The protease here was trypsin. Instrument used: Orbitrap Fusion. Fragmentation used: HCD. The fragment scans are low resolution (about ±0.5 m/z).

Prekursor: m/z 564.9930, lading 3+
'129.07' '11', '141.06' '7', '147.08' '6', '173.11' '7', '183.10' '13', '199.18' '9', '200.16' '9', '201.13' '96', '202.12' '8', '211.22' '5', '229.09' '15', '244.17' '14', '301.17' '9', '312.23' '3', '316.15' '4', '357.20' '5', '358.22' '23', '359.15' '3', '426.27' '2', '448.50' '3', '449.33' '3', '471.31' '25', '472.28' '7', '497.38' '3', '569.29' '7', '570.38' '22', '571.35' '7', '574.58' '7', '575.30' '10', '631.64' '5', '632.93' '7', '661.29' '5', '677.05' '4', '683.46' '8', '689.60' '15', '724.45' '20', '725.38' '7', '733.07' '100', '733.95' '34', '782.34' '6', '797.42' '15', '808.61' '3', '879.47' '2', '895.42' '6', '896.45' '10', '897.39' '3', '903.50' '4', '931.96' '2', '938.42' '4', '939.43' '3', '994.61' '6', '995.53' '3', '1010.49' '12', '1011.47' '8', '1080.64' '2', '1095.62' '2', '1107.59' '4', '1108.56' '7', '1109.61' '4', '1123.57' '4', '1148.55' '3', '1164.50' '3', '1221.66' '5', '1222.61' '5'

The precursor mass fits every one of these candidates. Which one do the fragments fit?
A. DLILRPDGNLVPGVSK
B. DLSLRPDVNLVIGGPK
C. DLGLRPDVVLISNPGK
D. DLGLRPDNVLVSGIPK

Option B. Totals of matched b and y ions: 7 for A, 20 for B, 4 for C and 7 for D.

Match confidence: very high
Identified fragments:
733.07 y14^2
201.13 a2
471.31 y5
358.22 y4
570.38 y6
689.60 y13^2
229.09 b2
797.42 b7 or y8
244.17 y2
1010.49 b9
129.07 y1-18
896.45 b8 or y9
301.17 y3
683.46 y7
571.35 y6 iso1
1108.56 y11
632.93 y12^2
472.28 y5 iso1
147.08 y1
1222.61 b11
316.15 b3
1123.57 b10
1109.61 y11 iso1
359.15 y4 iso1